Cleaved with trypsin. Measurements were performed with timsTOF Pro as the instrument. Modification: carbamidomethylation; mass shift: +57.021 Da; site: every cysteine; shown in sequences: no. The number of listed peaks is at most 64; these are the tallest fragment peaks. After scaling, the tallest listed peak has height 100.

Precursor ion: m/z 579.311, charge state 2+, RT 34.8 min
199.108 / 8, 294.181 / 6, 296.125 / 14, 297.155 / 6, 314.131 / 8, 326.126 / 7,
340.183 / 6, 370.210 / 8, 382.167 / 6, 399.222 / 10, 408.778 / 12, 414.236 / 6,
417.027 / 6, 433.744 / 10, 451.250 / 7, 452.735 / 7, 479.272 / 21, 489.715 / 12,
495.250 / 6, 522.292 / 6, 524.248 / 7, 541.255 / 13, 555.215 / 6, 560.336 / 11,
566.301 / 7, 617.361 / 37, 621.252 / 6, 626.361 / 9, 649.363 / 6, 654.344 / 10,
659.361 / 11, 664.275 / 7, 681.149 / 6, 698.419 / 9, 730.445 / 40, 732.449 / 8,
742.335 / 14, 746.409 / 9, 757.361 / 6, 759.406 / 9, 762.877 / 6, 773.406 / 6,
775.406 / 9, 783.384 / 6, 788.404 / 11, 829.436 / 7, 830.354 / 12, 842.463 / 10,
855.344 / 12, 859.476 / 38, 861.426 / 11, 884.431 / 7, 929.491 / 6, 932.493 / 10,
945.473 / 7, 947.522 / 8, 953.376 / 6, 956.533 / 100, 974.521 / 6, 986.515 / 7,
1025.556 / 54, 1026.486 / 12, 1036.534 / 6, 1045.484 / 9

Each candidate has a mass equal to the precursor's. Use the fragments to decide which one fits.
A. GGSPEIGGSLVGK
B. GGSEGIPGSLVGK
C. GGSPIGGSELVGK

A, that is, GGSPEIGGSLVGK.

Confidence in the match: secure, 99%
Fragment ions: {"560.336": "y6", "617.361": "y7", "730.445": "y8", "859.476": "y9", "956.533": "y10", "522.292": "y11++", "541.255": "b6", "742.335": "b9", "842.463": "y9-NH3", "1025.556": "y11-H2O", "296.125": "internal SPE-H2O", "314.131": "internal SPE", "340.183": "internal PEI"}